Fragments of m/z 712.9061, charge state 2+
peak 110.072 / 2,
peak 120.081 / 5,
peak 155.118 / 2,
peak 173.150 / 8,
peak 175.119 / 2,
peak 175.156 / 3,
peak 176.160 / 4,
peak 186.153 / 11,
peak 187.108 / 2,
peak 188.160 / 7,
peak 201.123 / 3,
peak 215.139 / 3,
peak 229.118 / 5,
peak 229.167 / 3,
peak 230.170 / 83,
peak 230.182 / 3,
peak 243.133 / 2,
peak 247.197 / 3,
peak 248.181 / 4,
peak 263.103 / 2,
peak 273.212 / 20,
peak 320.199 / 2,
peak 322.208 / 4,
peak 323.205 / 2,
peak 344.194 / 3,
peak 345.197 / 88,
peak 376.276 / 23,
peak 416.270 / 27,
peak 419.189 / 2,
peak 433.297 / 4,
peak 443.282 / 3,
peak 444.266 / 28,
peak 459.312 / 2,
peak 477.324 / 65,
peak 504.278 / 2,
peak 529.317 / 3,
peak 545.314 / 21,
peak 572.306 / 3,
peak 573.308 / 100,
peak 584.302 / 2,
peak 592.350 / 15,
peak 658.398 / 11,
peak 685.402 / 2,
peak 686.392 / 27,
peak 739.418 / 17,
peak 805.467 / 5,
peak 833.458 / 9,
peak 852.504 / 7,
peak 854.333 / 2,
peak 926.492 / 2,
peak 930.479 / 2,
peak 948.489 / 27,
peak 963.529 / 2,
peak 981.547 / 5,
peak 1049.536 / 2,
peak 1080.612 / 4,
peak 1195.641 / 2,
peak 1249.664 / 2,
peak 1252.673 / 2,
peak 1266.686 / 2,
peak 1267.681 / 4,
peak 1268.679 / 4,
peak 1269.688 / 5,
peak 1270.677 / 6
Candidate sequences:
1) (tmt)-DIDLFESK(tmt) [95%]
Chemical formula: C59[13C]8H107N11[15N]2O20 | Theoretical neutral mass: 1423.7964 Da | Intensity explained: 58% | Cleavages seen: 5 of 7 | Protein match: C2H2-type domain-containing protein (KIW84_011028, A0A9D4YMH2) | Position in protein: 371-378 | Species: Pisum sativum | Measured neutral mass: 1423.798 Da | Termini: one end was not made by the enzyme
Explained peaks:
120.081,immonium F
201.123,internal ID-CO
229.118,internal ID
230.170,tag ion
345.197,b1
376.276,y1
545.314,a3
573.308,b3
592.350,y3
658.398,a4
686.392,b4
739.418,y4
805.467,a5
833.458,b5
852.504,y5
1049.536,b7
1080.612,y7

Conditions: Derived from Lathyrus oleraceus subsp. oleraceus. Recorded for this sample: material: seed protein isolate. Proteins were proteolysed with trypsin. MS/MS on Q Exactive, fragmentation by HCD.